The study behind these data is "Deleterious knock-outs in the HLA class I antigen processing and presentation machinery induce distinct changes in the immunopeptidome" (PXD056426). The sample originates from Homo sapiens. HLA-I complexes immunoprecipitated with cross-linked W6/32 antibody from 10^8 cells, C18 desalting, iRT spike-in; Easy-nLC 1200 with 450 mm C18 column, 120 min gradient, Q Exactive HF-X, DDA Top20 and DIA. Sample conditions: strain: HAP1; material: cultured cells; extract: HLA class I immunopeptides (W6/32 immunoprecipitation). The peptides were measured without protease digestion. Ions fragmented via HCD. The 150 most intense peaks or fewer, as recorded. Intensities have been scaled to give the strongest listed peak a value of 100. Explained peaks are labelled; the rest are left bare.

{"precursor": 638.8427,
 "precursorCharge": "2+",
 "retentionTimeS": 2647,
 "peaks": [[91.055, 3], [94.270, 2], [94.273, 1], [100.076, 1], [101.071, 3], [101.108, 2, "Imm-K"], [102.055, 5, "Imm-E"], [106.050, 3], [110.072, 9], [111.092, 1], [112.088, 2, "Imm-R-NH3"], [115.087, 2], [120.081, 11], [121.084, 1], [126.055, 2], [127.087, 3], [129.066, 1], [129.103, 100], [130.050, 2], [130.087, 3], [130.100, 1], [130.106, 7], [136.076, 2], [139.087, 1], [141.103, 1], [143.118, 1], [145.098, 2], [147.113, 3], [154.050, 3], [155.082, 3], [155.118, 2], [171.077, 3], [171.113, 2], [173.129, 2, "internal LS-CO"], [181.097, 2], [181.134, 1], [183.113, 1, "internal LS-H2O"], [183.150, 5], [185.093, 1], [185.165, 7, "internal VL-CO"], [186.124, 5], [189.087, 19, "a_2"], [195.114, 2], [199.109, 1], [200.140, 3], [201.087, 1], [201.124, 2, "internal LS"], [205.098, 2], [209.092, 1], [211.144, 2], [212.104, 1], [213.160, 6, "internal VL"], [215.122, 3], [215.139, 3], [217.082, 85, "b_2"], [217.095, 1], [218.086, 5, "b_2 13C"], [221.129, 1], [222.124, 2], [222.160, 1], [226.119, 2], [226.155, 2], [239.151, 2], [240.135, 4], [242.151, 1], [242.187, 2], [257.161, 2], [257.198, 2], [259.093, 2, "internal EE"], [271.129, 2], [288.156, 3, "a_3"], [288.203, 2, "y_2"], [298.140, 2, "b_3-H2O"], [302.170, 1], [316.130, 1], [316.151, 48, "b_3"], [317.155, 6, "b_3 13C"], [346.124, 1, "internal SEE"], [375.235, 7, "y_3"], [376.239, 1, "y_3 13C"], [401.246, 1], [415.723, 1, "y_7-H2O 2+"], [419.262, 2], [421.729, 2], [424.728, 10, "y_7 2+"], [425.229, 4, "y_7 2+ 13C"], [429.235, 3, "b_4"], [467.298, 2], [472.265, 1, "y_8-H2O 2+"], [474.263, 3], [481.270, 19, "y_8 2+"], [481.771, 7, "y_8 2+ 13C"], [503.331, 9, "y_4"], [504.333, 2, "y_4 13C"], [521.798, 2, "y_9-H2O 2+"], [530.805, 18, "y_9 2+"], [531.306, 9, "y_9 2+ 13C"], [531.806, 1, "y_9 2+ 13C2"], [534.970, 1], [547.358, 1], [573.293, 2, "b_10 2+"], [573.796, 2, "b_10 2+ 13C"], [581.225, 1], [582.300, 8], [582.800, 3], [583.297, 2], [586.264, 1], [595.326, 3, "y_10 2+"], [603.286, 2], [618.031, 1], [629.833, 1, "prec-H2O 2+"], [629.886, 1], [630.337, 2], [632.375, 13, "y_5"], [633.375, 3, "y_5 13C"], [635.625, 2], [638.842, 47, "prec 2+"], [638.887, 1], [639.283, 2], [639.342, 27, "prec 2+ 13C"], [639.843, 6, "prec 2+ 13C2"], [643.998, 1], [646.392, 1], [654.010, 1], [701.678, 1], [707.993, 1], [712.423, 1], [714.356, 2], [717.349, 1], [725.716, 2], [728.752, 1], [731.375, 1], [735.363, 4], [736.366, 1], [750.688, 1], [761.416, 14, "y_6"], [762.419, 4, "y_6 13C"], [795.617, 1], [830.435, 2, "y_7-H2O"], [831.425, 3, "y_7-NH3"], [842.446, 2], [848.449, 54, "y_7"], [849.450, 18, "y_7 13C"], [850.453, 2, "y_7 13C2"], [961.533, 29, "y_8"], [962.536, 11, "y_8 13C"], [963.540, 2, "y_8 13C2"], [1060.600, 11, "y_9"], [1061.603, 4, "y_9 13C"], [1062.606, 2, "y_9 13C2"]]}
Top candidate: SEVLSEEKSRL
Match confidence: 99%
Also possible: none close
Calculated monoisotopic mass: 1275.6670 Da; Precursor error: +3.0 ppm; Share of listed intensity explained: 64%; Bond coverage: 10 of 10; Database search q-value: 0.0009; Source protein: Prolyl 3-hydroxylase OGFOD1 (OGFOD1, Q8N543); Taxon: Homo sapiens; Observed mass: 1275.671 Da